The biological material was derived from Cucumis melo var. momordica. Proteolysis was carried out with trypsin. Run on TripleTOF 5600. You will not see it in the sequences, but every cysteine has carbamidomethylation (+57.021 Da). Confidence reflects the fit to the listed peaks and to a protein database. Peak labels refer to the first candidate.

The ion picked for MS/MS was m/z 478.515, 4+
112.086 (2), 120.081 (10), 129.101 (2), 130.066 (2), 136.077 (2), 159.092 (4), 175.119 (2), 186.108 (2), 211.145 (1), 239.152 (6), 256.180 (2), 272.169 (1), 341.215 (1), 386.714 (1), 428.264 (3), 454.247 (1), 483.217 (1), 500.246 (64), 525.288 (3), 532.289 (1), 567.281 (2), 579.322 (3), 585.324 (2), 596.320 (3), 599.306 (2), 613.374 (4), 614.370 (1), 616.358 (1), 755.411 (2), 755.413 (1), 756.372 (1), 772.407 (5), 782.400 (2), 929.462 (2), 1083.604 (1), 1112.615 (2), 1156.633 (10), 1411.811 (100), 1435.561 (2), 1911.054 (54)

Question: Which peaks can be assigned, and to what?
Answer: 175.119 [y1 +R], 272.169 [y2 +P], 1156.633 [y9], 1411.811 [y11 +VR], 256.180 [b2 +VR], 500.246 [b4 +ED], 599.306 [b5 +V], 755.413 [b6 +R], 1112.615 [b9 +PIF], 525.288 [y4-NH3], 596.320 [y5-NH3], 782.400 [y6-NH3], 929.462 [y7-NH3], 755.411 [y12-NH3 2+], 239.152 [b2-NH3], 120.081 [b2-NH3 2+], 483.217 [b4-NH3], 211.145 [internal PI], 112.086 [imm(R-NH3)], 159.092 [imm(W)]

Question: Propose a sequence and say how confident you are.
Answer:
1) VREDVRPIFWANRPR (0.99)

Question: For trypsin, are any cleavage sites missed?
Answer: 1, after R2.

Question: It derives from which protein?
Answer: Methylenetetrahydrofolate reductase (E5676_scaffold767G00900, A0A5A7V2U8), residues 325 to 339.